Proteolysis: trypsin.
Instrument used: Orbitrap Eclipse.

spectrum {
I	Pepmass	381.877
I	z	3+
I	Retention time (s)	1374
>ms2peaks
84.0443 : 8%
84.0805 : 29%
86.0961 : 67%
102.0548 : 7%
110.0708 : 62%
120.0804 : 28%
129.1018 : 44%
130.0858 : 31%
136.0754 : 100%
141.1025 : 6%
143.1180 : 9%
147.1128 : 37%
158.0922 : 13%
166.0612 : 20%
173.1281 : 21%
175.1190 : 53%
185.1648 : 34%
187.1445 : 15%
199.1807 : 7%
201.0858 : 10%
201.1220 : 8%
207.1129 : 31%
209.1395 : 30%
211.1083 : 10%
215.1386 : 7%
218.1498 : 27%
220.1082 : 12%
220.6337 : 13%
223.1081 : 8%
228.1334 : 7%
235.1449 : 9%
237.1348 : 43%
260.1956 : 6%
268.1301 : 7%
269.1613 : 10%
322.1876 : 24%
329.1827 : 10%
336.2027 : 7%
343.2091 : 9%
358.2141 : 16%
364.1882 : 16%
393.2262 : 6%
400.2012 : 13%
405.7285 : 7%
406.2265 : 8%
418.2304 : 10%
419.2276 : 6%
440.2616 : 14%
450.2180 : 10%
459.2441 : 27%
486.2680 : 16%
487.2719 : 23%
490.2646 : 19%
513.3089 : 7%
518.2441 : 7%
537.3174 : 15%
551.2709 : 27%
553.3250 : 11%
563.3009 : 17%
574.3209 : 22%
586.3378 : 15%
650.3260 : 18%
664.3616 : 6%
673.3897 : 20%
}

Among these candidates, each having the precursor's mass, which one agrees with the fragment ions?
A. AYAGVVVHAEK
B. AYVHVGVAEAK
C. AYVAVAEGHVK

Choice B, AYVHVGVAEAK.

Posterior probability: 99%
Fragment matches: {"136.0754": "immonium Y", "110.0708": "immonium H", "129.1018": "y(1)-18", "147.1128": "y(1)", "130.0858": "y(1)-17", "207.1129": "a(2)", "84.0805": "immonium K-17", "218.1498": "y(2)", "574.3209": "y(6)", "673.3897": "y(7)", "400.2012": "int. YVH", "418.2304": "y(4)", "329.1827": "y(3)-18", "84.0443": "immonium E-18", "201.1220": "y(2)-17", "406.2265": "y(8)^2+ isotope", "405.7285": "y(8)^2+", "102.0548": "immonium E", "228.1334": "int. GVA", "336.2027": "int. VHV", "393.2262": "int. VHVG"}